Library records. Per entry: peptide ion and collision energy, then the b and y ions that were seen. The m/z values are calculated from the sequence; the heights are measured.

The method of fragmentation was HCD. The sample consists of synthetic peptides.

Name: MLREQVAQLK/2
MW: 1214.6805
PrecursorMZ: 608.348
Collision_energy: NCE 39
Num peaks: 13
147.113 82 y1
245.132 6 b2
260.197 40 y2
329.671 14 b5 2+
379.205 12 b6 2+
401.233 18 b3
459.293 7 y4
530.276 14 b4
658.334 66 b5
757.403 47 b6
828.440 100 b7
956.498 99 b8
1069.582 10 b9

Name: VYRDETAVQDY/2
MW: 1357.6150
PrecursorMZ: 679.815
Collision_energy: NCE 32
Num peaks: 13
182.081 44 y1
297.108 27 y2
418.201 3 b7 2+
419.240 4 b3
425.167 6 y3
534.267 5 b4
663.310 12 b5
764.357 17 b6
835.394 100 b7
934.463 68 b8
1062.521 29 b9
1096.491 2 y9
1177.548 17 b10

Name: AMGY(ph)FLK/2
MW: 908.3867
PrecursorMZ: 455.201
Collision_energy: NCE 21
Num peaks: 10
147.113 3 y1
203.085 19 b2
260.106 1 b3
260.197 1 y2
407.265 2 y3
419.682 22 y6 2+
503.136 1 b4
650.295 2 y4
707.316 100 y5
838.357 8 y6

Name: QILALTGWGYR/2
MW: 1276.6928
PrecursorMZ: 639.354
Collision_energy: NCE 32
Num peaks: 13
175.119 8 y1
242.150 32 b2
355.234 11 b3
370.180 1 y6 2+
395.204 10 y3
426.271 7 b4
581.283 8 y4
638.305 38 y5
739.352 71 y6
852.436 53 y7
923.473 66 y8
1036.557 100 y9
1149.641 3 y10

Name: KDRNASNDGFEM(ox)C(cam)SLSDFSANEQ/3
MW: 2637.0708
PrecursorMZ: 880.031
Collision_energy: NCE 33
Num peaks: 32
147.076 100 y1
244.129 5 b2
276.119 15 y2
336.675 1 b6 2+
390.162 12 y3
393.696 3 b7 2+
400.230 3 b3
451.210 7 b8 2+
461.199 6 y4
479.720 4 b9 2+
514.273 4 b4
548.231 2 y5
553.255 9 b10 2+
585.310 9 b5
617.776 16 b11 2+
672.342 4 b6
691.294 10 b12 2+
771.309 6 b13 2+
786.385 6 b7
814.825 8 b14 2+
871.367 10 b15 2+
897.358 1 y8
901.412 26 b8
914.883 7 b16 2+
958.434 7 b9
972.397 23 b17 2+
1045.931 6 b18 2+
1089.447 4 b19 2+
1105.502 7 b10
1124.965 2 b20 2+
1181.987 3 b21 2+
1234.545 5 b11

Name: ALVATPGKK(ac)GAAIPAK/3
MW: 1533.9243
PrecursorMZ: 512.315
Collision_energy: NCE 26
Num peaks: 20
147.113 3 y1
185.128 35 b2
284.197 14 b3
315.203 24 y3
355.234 4 b4
399.248 1 y8 2+
428.287 3 y4
456.282 2 b5
463.295 1 y9 2+
491.806 4 y10 2+
499.324 2 y5
540.332 100 y11 2+
590.856 48 y12 2+
626.375 62 y13 2+
627.382 6 y7
675.909 93 y14 2+
732.451 2 y15 2+
797.488 3 y8
1036.615 4 b11
1079.657 5 y11

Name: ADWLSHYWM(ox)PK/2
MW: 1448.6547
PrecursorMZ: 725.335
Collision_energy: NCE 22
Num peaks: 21
147.113 2 y1
244.166 40 y2
373.151 35 b3
391.201 14 y3
439.205 3 y6 2+
482.721 9 y7 2+
486.235 13 b4
539.263 11 y8 2+
573.267 9 b5
577.280 17 y4
603.755 3 b9 2+
632.303 100 y9 2+
689.816 7 y10 2+
710.326 14 b6
740.344 25 y5
873.389 14 b7
877.403 22 y6
964.435 46 y7
1059.468 10 b8
1077.519 9 y8
1206.504 27 b9

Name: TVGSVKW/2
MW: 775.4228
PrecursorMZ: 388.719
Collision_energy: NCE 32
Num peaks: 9
201.123 45 b2
205.097 12 y1
258.145 3 b3
333.192 100 y2
345.177 2 b4
432.261 8 y3
519.293 9 y4
576.314 88 y5
675.382 6 y6

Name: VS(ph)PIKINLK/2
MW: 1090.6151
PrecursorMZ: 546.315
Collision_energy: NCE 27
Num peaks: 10
147.113 44 y1
260.197 10 y2
267.074 33 b2
374.240 11 y3
413.281 100 y7 2+
487.324 40 y4
496.781 35 y8 2+
615.419 42 y5
728.503 27 y6
825.556 74 y7

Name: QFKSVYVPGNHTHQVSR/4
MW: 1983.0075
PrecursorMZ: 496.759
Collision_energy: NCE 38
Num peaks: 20
175.119 100 y1
262.151 24 y2
276.134 4 b2
313.672 10 y5 2+
361.219 26 y3
378.192 34 y10 3+
404.229 6 b3
432.725 18 y7 2+
489.278 52 y4
489.747 5 y8 2+
491.261 6 b4
518.258 24 y9 2+
566.784 37 y10 2+
590.330 10 b5
626.337 98 y5
727.385 87 y6
753.393 15 b6
864.443 19 y7
978.486 7 y8
1035.508 17 y9